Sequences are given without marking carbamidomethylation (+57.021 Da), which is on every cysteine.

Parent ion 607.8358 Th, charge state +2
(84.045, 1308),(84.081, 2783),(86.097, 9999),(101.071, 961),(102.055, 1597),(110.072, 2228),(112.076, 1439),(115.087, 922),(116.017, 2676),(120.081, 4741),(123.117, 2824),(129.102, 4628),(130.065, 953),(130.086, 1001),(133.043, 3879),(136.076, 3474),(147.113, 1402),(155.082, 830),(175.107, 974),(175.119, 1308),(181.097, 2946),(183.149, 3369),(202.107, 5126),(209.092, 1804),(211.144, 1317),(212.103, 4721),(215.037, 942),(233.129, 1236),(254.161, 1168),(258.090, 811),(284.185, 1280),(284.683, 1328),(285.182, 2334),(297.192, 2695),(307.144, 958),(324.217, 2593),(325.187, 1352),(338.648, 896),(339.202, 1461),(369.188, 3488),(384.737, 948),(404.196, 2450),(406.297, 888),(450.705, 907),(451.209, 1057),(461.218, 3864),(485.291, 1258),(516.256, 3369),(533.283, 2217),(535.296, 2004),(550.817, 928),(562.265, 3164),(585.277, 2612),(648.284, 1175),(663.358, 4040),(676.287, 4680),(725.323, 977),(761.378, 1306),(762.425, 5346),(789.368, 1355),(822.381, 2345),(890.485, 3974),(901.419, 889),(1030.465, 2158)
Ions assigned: y(1) 175.119 | y(5) 535.296 | y(6) 663.358 | y(7) 762.425 | y(8) 890.485 | y(10)²⁺ 550.817 | b(3) 212.103 | b(4) 325.187 | a(4) 297.192 | internal PLQ 339.202 | immonium Q-NH3 84.045 | immonium L/I 86.097 | immonium Q 101.071 | immonium F 120.081
Peptide: GGPLQVQAAFAR
Match confidence: very strong
Formula: C54H87N17O15
Mass error: +0.2 ppm
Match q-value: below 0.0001
Protein: Uncharacterized protein (Esi_0474_0015, D7G2G2)
Protein positions: 219-230
Organism: Ectocarpus siliculosus
Order not fixed by the main ion series: A8-A11

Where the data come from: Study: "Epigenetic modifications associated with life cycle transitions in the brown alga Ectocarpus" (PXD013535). Source organism: Ectocarpus siliculosus. Recorded for this sample: strain: Ec32; material: histones from isolated nuclei; extract: acid-extracted histones, SDS-PAGE gel band, protease digest. The digestion used trypsin. MS/MS on Q Exactive HF-X, fragmentation by HCD.